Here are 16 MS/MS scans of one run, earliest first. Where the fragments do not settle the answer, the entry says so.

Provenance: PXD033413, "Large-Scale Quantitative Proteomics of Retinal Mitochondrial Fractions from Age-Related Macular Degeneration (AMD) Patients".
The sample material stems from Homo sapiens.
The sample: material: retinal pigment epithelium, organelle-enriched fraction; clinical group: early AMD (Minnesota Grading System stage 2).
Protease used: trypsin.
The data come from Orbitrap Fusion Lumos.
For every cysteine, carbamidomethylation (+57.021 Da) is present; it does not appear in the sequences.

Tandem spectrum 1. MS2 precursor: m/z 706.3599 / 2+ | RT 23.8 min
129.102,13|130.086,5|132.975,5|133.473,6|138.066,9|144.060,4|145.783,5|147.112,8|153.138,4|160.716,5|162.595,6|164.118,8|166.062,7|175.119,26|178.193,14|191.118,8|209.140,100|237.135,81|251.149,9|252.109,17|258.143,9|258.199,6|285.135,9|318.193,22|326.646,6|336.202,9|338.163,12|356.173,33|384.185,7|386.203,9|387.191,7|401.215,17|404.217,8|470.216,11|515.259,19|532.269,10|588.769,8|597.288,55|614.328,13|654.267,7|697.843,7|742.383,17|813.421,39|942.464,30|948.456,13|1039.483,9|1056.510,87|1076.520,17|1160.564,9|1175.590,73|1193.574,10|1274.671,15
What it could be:
1. HVVQS[Formyl]ISTQQEK (35%)
2. HVVQSIS[Formyl]TQQEK (35%)
3. HVVQSIST[Formyl]QQEK (15%)
The fragments leave the site open.
Source protein: ATP synthase peripheral stalk subunit b, mitochondrial (ATP5PB, P24539)
Labelled peaks for the first candidate: y1-H2O+ 129.102 | y1-NH3+ 130.086 | y1+ 147.112 | a2+ 209.140 | b2+ 237.135 | y2-H2O+ 258.143 | b3-H2O+ 318.193 | b3+ 336.202 | y3-H2O+ 386.203 | y3-NH3+ 387.191 | y3+ 404.217 | y4+ 532.269 | precursor-NH3++ 697.843 | y8+ 948.456 | y9+ 1076.520 | y10+ 1175.590 | y11+ 1274.671

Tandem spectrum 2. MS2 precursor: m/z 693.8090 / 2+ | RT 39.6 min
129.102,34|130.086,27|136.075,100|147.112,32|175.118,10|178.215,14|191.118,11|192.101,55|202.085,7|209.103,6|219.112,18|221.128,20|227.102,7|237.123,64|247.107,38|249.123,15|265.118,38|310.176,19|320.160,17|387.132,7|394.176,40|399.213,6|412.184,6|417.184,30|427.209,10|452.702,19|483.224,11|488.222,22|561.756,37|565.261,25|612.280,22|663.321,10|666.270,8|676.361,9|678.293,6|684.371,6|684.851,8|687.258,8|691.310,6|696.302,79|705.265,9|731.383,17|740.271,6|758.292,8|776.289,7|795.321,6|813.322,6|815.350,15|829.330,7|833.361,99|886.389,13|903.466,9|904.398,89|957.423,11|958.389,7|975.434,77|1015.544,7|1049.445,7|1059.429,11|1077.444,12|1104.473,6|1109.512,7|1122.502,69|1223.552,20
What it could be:
1. YTFAAHMD[Dehydrated]GTYK (75%)
2. YTFAAHMDGT[Dehydrated]YK (15%)
The fragments leave the site open.
Source protein: Transmembrane emp24 domain-containing protein 2 (TMED2, Q15363)
Labelled peaks for the first candidate: y1-H2O+ 129.102 | y1-NH3+ 130.086 | immonium Y 136.075 | y1+ 147.112 | internal FA-CO 191.118 | internal AH 209.103 | internal FA 219.112 | internal TF-CO 221.128 | a2+ 237.123 | b2-H2O+ 247.107 | internal TF 249.123 | b2+ 265.118 | y2+ 310.176 | internal TFA 320.160 | internal MD[Dehydrated]GT 387.132 | b3-H2O+ 394.176 | b3+ 412.184 | y7++ 417.184 | internal FAAH 427.209 | y8++ 452.702 | b4+ 483.224 | y9++ 488.222 | y10++ 561.756 | y5+ 565.261 | y11++ 612.280 | y6-H2O+ 678.293 | y6+ 696.302 | y7-H2O+ 815.350 | y7+ 833.361 | y8-H2O+ 886.389 | y8+ 904.398 | y9-H2O+ 957.423 | b9-H2O+ 958.389 | y9+ 975.434 | a10+ 1049.445 | b10-H2O+ 1059.429 | b10+ 1077.444 | y10+ 1122.502 | y11+ 1223.552

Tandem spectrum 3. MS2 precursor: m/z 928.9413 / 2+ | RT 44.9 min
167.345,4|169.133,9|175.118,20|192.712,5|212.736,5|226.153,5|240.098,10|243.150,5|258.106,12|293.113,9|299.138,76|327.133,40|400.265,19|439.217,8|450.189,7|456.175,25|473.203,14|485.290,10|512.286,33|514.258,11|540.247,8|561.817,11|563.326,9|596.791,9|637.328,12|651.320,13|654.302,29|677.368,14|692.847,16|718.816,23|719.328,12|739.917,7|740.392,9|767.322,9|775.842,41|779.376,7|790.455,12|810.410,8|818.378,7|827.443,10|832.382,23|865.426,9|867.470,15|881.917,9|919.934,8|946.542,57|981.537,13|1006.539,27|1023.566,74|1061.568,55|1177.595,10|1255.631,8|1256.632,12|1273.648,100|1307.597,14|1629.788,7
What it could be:
1. YYEQPDN[Deamidated]GVLNYPKR (90%)
Mass error: -3.2 ppm | Source protein: Sodium/potassium-transporting ATPase subunit beta-2 (ATP1B2, P14415) | Residues whose order the peaks leave open: P5-D6, G8-V9, P13-K14
Labelled peaks: y1+ 175.118 | internal PK 226.153 | internal EQ-H2O 240.098 | internal EQ 258.106 | internal YE 293.113 | a2+ 299.138 | b2+ 327.133 | y3+ 400.265 | b3+ 456.175 | y4+ 563.326 | y11++ 637.328 | y5+ 677.368 | y12-NH3++ 692.847 | y6+ 790.455 | precursor-H2O++ 919.934 | y8+ 946.542 | y9+ 1061.568 | y11-H2O+ 1255.631 | y11-NH3+ 1256.632 | y11+ 1273.648

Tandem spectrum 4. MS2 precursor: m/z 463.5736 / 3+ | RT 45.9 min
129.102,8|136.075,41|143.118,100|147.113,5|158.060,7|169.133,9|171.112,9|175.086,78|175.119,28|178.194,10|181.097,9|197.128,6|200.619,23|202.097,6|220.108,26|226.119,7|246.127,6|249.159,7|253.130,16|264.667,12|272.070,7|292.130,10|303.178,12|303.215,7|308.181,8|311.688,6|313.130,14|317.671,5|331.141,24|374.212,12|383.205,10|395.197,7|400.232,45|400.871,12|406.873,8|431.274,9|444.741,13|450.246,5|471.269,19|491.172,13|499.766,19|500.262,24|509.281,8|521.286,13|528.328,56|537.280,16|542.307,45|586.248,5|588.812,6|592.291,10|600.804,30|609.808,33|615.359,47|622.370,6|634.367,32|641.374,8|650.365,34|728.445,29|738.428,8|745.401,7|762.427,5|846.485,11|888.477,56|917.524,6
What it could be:
1. GIW[Oxidation]QCLSPQKR (75%)
Labelled peaks: a2+ 143.118 | b2+ 171.112 | y1+ 175.119 | internal PQ 226.119 | y4++ 264.667 | y2+ 303.215 | y5++ 308.181 | internal W[Oxidation]Q 331.141 | y9+++ 406.873 | y3+ 431.274 | y7++ 444.741 | internal W[Oxidation]QC 491.172 | y8-H2O++ 499.766 | y8-NH3++ 500.262 | y4+ 528.328 | y9-H2O++ 600.804 | y9++ 609.808 | y5+ 615.359 | y6+ 728.445 | y7+ 888.477

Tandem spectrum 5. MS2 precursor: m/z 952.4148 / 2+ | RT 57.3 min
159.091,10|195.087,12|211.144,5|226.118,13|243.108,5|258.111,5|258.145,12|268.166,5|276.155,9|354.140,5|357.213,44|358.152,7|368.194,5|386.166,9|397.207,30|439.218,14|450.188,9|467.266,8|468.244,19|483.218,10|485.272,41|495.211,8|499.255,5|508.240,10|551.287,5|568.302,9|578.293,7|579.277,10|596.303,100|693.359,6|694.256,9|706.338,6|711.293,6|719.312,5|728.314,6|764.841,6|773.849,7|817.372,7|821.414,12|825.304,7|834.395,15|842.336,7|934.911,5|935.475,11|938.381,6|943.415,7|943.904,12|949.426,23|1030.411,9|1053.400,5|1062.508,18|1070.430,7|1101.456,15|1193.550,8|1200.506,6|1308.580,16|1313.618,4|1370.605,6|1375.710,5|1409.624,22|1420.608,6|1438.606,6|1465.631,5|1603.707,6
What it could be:
1. WNGHTDMIDQD[Dehydrated]GLYEK (85%)
Mass error: -2.9 ppm | Source protein: Prenylcysteine oxidase 1 (PCYOX1, Q9UHG3) | Residues whose order the peaks leave open: W1-N2, D11-L13, E15-K16
Labelled peaks: immonium W 159.091 | y2-H2O+ 258.145 | y2+ 276.155 | internal HTD 354.140 | b3+ 358.152 | y3+ 439.218 | b4+ 495.211 | b6-NH3+ 694.256 | y6+ 706.338 | b6+ 711.293 | y13-H2O++ 764.841 | y13++ 773.849 | y7-NH3+ 817.372 | b7-NH3+ 825.304 | y7+ 834.395 | b7+ 842.336 | b8-NH3+ 938.381 | precursor-H2O++ 943.415 | precursor-NH3++ 943.904 | y8+ 949.426 | b9-NH3+ 1053.400 | y9+ 1062.508 | b9+ 1070.430 | y10+ 1193.550 | y11+ 1308.580 | y12+ 1409.624 | b13+ 1465.631 | y14+ 1603.707

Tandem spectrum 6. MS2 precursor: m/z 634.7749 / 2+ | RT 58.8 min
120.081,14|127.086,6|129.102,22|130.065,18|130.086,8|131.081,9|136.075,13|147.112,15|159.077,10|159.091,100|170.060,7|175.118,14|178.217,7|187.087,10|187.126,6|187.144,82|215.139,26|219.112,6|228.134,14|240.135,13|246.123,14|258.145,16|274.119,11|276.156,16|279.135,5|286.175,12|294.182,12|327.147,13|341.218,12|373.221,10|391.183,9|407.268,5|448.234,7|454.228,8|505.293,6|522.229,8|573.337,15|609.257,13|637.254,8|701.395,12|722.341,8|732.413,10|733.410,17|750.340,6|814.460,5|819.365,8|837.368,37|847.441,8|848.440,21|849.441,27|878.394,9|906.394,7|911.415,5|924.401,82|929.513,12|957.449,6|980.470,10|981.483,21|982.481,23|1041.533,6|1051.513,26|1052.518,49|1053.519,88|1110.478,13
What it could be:
1. ASWSS[Formyl]LSMDEK (80%)
2. ASWSSLS[Formyl]MDEK (10%)
The fragments leave the site open.
Source protein: Cytochrome c oxidase subunit 4 isoform 1, mitochondrial (COX4I1, P13073)
Labelled peaks for the first candidate: y1-H2O+ 129.102 | y1-NH3+ 130.086 | a2+ 131.081 | y1+ 147.112 | b2+ 159.077 | immonium W 159.091 | y2-H2O+ 258.145 | y2+ 276.156 | b3-H2O+ 327.147 | y3+ 391.183 | y4+ 522.229 | y5+ 609.257 | y6+ 722.341 | y7-H2O+ 819.365 | y7+ 837.368 | y8-H2O+ 906.394 | y8+ 924.401 | y9+ 1110.478

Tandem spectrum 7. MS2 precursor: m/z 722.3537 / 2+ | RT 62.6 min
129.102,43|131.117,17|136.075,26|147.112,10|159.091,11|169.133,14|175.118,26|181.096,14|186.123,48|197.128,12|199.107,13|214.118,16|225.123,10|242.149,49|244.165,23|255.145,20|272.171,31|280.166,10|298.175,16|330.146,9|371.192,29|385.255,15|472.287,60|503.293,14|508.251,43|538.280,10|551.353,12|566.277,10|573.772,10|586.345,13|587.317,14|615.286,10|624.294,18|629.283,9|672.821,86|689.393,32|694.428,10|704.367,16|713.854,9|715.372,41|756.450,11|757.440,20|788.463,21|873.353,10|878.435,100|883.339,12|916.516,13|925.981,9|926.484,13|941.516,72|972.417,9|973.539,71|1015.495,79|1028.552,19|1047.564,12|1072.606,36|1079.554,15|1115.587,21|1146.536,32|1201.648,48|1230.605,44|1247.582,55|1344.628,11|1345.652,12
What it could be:
1. VPTMHYQDSLPR (99%)
Mass error: -3.3 ppm | Source protein: Carnitine O-palmitoyltransferase 2, mitochondrial (CPT2, P23786) | Residues whose order the peaks leave open: none
Labelled peaks: immonium Y 136.075 | a2+ 169.133 | y1+ 175.118 | internal PT-H2O 181.096 | b2+ 197.128 | internal PT 199.107 | y2-NH3+ 255.145 | y2+ 272.171 | b3-H2O+ 280.166 | b3+ 298.175 | internal PTM 330.146 | y3+ 385.255 | y4+ 472.287 | y8++ 508.251 | a5+ 538.280 | b5+ 566.277 | y9++ 573.772 | y5+ 587.317 | y10-H2O++ 615.286 | y10++ 624.294 | y11++ 672.821 | y6+ 715.372 | y7+ 878.435 | b8+ 972.417 | y8+ 1015.495 | y9+ 1146.536 | y10+ 1247.582 | y11+ 1344.628

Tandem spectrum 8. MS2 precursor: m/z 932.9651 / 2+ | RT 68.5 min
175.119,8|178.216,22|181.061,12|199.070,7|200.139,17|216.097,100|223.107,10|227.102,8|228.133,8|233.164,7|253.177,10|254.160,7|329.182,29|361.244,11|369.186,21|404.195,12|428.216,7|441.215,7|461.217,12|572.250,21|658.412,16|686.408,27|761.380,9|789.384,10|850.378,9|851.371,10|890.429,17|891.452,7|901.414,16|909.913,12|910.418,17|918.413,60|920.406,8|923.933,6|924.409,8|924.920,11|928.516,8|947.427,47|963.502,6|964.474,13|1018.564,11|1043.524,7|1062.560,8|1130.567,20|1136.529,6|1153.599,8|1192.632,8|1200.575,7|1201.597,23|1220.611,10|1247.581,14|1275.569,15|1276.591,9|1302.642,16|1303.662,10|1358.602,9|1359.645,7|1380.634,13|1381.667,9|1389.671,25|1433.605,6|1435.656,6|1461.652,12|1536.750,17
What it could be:
1. SQIFSTASDNQPT[Formyl]VTIK (75%)
Labelled peaks: b2-NH3+ 199.070 | b2+ 216.097 | b3+ 329.182 | y3+ 361.244 | y6+ 686.408 | b9-NH3+ 920.406 | y8+ 928.516 | y9+ 1043.524 | y10+ 1130.567 | y11+ 1201.597 | b12+ 1276.591 | y12+ 1302.642 | y13+ 1389.671 | y14+ 1536.750

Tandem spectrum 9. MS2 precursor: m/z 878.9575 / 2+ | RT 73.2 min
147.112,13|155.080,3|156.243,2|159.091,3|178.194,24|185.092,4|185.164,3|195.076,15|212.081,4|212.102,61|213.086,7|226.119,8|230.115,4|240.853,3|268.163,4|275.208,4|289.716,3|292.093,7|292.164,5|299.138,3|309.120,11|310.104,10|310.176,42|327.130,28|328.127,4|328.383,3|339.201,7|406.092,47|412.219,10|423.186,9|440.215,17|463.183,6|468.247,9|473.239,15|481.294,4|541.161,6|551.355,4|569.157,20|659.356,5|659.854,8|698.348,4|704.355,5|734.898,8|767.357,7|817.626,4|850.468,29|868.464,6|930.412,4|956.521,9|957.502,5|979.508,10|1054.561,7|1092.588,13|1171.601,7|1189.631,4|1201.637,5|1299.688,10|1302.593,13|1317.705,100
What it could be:
1. NPDIPQLEPSDYLKK (99%)
Mass error: -2.2 ppm | Source protein: Peroxisomal bifunctional enzyme (EHHADH, Q08426) | Residues whose order the peaks leave open: N1-P2, P5-Q6, P9-D11, Y12-L13
Labelled peaks: y1+ 147.112 | internal PS 185.092 | b2-NH3+ 195.076 | b2+ 212.102 | internal PD 213.086 | internal PQ 226.119 | y2+ 275.208 | a3+ 299.138 | b3-H2O+ 309.120 | b3-NH3+ 310.104 | b3+ 327.130 | internal IPQ 339.201 | a4+ 412.219 | b4-NH3+ 423.186 | b4+ 440.215 | internal PSDY 463.183 | internal PQLE 468.247 | y4+ 551.355 | y11++ 659.356 | y11++ isotope 659.854 | y7+ 850.468 | y8+ 979.508 | y9+ 1092.588 | y11-H2O+ 1299.688 | y11+ 1317.705

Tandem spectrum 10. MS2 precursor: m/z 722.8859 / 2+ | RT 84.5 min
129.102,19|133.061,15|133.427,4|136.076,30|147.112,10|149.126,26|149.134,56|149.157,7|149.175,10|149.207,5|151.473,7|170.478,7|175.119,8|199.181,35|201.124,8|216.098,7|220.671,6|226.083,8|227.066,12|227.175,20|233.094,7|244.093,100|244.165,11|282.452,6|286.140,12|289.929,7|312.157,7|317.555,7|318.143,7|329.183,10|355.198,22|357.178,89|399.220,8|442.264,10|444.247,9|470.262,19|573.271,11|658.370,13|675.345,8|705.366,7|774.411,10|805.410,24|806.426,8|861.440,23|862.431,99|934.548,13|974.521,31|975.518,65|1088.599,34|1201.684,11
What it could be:
1. DQLLLGPTYAT[Formyl]PK (85%)
Mass error: -2.6 ppm | Source protein: Trifunctional enzyme subunit beta, mitochondrial (HADHB, P55084) | Residues whose order the peaks leave open: D1-Q2, P7-Y9, A10-T11
Labelled peaks: y1-H2O+ 129.102 | immonium Y 136.076 | y1+ 147.112 | internal LL-CO 199.181 | a2+ 216.098 | b2-H2O+ 226.083 | b2-NH3+ 227.066 | internal LL 227.175 | b2+ 244.093 | y2+ 244.165 | a3+ 329.183 | y3-H2O+ 355.198 | b3+ 357.178 | a4+ 442.264 | y4+ 444.247 | b4+ 470.262 | y7+ 805.410 | y8+ 862.431 | y9+ 975.518 | y10+ 1088.599 | y11+ 1201.684

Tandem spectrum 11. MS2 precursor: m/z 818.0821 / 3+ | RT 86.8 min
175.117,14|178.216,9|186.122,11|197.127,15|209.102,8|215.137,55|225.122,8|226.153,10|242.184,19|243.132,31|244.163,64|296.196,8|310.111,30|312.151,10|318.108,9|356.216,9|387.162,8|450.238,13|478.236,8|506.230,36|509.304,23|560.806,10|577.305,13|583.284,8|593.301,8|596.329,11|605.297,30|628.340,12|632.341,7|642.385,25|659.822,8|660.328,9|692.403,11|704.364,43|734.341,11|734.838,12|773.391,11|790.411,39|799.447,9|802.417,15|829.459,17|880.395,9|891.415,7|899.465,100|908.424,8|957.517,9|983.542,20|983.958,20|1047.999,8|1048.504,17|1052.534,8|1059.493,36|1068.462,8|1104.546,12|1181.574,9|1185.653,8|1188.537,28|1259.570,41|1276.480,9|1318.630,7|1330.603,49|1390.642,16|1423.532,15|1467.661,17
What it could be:
1. EILKWEALHAAECPCGPSLIR selected as M+2 (99%)
Source protein: Holocytochrome c-type synthase (HCCS, P53701) | Residues whose order the peaks leave open: E1-I2, W5-E6, A7-L8, G16-I20
Labelled peaks: y1+ 175.117 | internal HA 209.102 | a2+ 215.137 | b2-H2O+ 225.122 | internal LK 242.184 | b2+ 243.132 | b3+ 356.216 | internal WEA 387.162 | y8++ 450.238 | b9++ 560.806 | b10++ 596.329 | y6+ 642.385 | y13++ 734.341 | y13++ isotope 734.838 | b6+ 799.447 | y7+ 802.417 | y8+ 899.465 | b8+ 983.542 | y17++ 983.958 | y18++ 1047.999 | y18++ isotope 1048.504 | y9+ 1059.493 | y19++ 1104.546 | y10+ 1188.537 | y11+ 1259.570 | y12+ 1330.603 | y13+ 1467.661

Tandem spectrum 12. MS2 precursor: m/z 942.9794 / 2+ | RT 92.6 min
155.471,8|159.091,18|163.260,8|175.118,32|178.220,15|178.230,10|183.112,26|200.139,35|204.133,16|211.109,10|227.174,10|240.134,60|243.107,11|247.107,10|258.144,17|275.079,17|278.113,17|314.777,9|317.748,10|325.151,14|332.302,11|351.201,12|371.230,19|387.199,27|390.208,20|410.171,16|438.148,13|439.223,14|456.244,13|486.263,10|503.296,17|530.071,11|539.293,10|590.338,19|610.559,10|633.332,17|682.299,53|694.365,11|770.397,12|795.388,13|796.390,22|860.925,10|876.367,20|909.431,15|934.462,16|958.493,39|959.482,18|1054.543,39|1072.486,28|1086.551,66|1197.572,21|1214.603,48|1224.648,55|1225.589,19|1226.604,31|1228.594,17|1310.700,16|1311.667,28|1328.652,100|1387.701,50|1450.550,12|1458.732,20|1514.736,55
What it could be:
1. GSLLWNQQD[Dehydrated]GTLSLSQR (55%)
2. GSLLWNQQDGT[Dehydrated]LSLSQR (20%)
3. GSLLWNQQDGTLS[Dehydrated]LSQR (15%)
The fragments leave the site open.
Source protein: ER membrane protein complex subunit 10 (EMC10, Q5UCC4)
Labelled peaks for the first candidate: immonium W 159.091 | y1+ 175.118 | b3-H2O+ 240.134 | b3+ 258.144 | b4+ 371.230 | y3+ 390.208 | y4-NH3+ 486.263 | y4+ 503.296 | b5-H2O+ 539.293 | precursor-NH3++ 934.462 | y9+ 958.493 | y10+ 1086.551 | y11-NH3+ 1197.572 | y11+ 1214.603 | y12+ 1328.652 | y13+ 1514.736

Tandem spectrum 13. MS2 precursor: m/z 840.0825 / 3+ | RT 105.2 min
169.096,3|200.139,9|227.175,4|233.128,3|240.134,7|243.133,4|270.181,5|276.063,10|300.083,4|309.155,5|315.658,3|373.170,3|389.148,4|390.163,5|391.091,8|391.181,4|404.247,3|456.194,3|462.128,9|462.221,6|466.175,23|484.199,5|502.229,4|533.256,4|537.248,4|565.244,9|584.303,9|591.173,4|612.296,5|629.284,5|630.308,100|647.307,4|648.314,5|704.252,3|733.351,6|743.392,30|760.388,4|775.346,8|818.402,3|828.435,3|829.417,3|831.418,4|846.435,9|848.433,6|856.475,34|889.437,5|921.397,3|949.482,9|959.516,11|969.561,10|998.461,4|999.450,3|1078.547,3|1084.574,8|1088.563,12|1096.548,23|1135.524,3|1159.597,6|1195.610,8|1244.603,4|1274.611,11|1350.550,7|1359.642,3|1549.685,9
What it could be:
1. AKPYEGSILEADCDILIPAAS[Formyl]EK (90%)
Mass error: -2.1 ppm | Source protein: Glutamate dehydrogenase 1, mitochondrial (GLUD1, P00367) | Residues whose order the peaks leave open: A1-K2, P3-S7, C13-D14, S21-K23
Labelled peaks: internal PA 169.096 | b2+ 200.139 | internal IL 227.175 | internal PAA 240.134 | internal LE 243.133 | internal DC 276.063 | y6++ 315.658 | y3-H2O+ 373.170 | internal CDI 389.148 | internal PYE 390.163 | internal DCD 391.091 | y3+ 391.181 | internal ADCD 462.128 | y4+ 462.221 | internal PAAS[Formyl]E 484.199 | internal CDIL 502.229 | y5+ 533.256 | y6-H2O+ 612.296 | y6+ 630.308 | internal PYEGSI 647.307 | b7+ 733.351 | y7+ 743.392 | b14++ 775.346 | b8+ 846.435 | y8+ 856.475 | b9+ 959.516 | y9+ 969.561 | b10+ 1088.563 | b11+ 1159.597 | b12+ 1274.611 | y12+ 1359.642 | b14+ 1549.685

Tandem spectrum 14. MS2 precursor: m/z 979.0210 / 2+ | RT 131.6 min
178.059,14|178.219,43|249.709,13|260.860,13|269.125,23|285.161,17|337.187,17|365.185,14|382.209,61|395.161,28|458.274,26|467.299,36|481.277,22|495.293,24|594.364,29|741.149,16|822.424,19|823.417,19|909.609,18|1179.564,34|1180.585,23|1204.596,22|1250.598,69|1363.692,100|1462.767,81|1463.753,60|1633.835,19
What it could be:
1. LPNGLVIAS[Formyl]LENYSPVSR (35%)
Labelled peaks: internal PNG 269.125 | b4-NH3+ 365.185 | b4+ 382.209 | y4+ 458.274 | a5+ 467.299 | internal PNGLV 481.277 | b5+ 495.293 | b6+ 594.364 | y7+ 822.424 | y10+ 1179.564 | y11+ 1250.598 | y12+ 1363.692 | y13+ 1462.767

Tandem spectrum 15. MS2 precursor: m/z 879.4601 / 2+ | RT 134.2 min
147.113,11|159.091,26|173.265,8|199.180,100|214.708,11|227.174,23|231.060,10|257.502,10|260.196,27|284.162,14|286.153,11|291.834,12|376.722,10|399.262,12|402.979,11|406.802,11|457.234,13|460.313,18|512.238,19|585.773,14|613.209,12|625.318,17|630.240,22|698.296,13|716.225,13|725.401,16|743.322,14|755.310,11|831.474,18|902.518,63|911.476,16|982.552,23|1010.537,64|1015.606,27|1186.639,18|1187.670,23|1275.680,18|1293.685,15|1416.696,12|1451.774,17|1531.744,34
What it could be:
1. LLDDNGN[Deamidated]IAEELSILK (75%)
2. LLDDN[Deamidated]GNIAEELSILK (20%)
The fragments leave the site open.
Source protein: Selenoprotein F (SELENOF, O60613)
Labelled peaks for the first candidate: y1+ 147.113 | a2+ 199.180 | b2+ 227.174 | internal DD 231.060 | y2+ 260.196 | b4+ 457.234 | y4+ 460.313 | b7+ 743.322 | y7+ 831.474 | y8+ 902.518 | y9+ 1015.606 | y11+ 1187.670 | y13+ 1416.696 | y14+ 1531.744

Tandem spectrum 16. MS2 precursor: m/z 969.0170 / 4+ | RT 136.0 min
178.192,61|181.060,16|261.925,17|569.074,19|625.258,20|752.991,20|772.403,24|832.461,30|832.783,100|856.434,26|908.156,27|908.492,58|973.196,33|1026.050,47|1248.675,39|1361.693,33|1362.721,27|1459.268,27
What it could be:
1. LQVGCAQVVPVPEPPLHPVVPDLPSSVVFPDREAAR selected as M+1 (60%)
Labelled peaks: y14++ 772.403 | y23+++ 832.461 | b8+ 856.434 | y27+++ 973.196 | y19++ 1026.050 | b12+ 1248.675 | y27++ 1459.268